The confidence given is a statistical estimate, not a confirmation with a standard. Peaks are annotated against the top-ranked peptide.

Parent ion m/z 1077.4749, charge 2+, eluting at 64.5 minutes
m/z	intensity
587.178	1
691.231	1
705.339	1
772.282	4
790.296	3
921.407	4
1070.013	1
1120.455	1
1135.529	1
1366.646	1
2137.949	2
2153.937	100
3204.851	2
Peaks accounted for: y6 at 705.339; y8 at 921.407; y10 at 1135.529; b7 at 691.231; b8 at 790.296; b11 at 1120.455; b6-17 at 587.178; b8-18 at 772.282; prec at 2153.937
Best candidate: MGDDANSVTQTLSEC(cam)EAGLR
Confidence: 0.90
PTMs: carbamidomethylation on C15
Elemental formula: C84H140N26O36S2
Calculated mass: 2152.9365 Da
Mass error: -0.6 ppm
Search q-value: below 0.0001
Source protein: Complement component C7 (CO7, B5X0R1)
Protein positions: 809-828
Neutral mass: 2152.935 Da
Residues whose order the peaks leave open: M1-S7, T9-Q10, S13-E14, C15-R20

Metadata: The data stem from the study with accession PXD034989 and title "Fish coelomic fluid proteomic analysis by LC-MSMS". Proteins were digested with trypsin. Acquisition instrument: timsTOF Pro.